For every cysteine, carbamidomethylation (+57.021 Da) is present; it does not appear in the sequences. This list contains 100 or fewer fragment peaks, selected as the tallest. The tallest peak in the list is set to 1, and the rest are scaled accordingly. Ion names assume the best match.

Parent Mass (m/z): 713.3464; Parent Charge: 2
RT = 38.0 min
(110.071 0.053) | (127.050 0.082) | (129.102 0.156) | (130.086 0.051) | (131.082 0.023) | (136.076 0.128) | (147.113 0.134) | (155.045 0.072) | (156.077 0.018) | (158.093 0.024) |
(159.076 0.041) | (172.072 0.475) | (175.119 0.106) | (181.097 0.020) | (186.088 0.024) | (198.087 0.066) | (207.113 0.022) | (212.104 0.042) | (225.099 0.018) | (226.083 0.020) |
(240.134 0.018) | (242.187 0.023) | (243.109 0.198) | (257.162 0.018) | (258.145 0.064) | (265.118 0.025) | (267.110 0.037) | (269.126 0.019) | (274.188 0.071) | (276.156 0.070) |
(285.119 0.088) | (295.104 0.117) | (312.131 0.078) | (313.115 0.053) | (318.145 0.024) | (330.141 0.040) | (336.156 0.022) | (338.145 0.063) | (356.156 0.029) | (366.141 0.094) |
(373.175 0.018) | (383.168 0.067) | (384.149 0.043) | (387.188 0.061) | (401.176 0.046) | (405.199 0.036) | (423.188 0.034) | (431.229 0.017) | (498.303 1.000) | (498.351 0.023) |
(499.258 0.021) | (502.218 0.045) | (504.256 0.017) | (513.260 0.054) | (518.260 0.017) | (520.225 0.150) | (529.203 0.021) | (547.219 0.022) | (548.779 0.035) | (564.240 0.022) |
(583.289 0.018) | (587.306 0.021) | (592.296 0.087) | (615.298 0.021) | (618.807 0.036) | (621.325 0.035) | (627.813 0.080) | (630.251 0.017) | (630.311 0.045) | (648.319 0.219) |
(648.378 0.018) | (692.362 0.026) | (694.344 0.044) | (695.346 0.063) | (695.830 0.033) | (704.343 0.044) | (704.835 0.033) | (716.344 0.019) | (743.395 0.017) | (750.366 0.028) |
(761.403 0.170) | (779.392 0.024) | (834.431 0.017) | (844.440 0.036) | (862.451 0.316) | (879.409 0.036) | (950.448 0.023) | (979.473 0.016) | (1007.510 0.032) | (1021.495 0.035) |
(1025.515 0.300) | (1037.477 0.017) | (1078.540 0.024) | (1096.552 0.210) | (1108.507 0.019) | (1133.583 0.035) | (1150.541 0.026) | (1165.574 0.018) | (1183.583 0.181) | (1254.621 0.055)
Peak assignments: 147.11 -> y1 +K; 276.16 -> y2 +E; 405.20 -> y3 +E; 520.23 -> y4 +D; 648.32 -> y5 +K; 761.40 -> y6 +I; 862.45 -> y7 +T; 1025.52 -> y8 +Y; 513.26 -> y8++; 1096.55 -> y9 +A; 548.78 -> y9++; 1183.58 -> y10 +S; 592.30 -> y10++; 1254.62 -> y11 +A; 627.81 -> y11++; 172.07 -> b2 +GN; 243.11 -> b3 +A; 330.14 -> b4 +S; 401.18 -> b5 +A; 564.24 -> b6 +Y; 1021.50 -> b10; 1150.54 -> b11 +E; 129.10 -> y1-H2O; 130.09 -> y1-NH3; 258.15 -> y2-H2O; 387.19 -> y3-H2O; 502.22 -> y4-H2O; 630.31 -> y5-H2O; 743.40 -> y6-H2O; 844.44 -> y7-H2O; 1007.51 -> y8-H2O; 504.26 -> y8-H2O++; 1078.54 -> y9-H2O; 1165.57 -> y10-H2O; 583.29 -> y10-H2O++; 618.81 -> y11-H2O++; 155.05 -> b2-NH3; 225.10 -> b3-H2O; 226.08 -> b3-NH3; 312.13 -> b4-H2O; 313.12 -> b4-NH3; 383.17 -> b5-H2O; 384.15 -> b5-NH3; 547.22 -> b6-NH3; 704.34 -> prec-H2O++; 704.84 -> prec-NH3++; 131.08 -> internal AS-CO; 158.09 -> internal NA-CO; 159.08 -> internal AS; 186.09 -> internal NA; 242.19 -> internal IK; 265.12 -> internal YT; 318.15 -> internal AYT-H2O; 336.16 -> internal AYT; 373.18 -> internal KDE; 423.19 -> internal SAYT; 136.08 -> imm Y
Top hit: GNASAYTIKDEEK, high
Chemical formula: C60H96N16O24
Theoretical neutral mass: 1424.6783 Da
Mass error: -0.1 ppm
Bonds covered: 11 of 12
Residues whose order the peaks leave open: G1-N2

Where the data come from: Proteins were subjected to digestion with trypsin. Fragmentation by HCD; spectra measured on Orbitrap Exploris 480.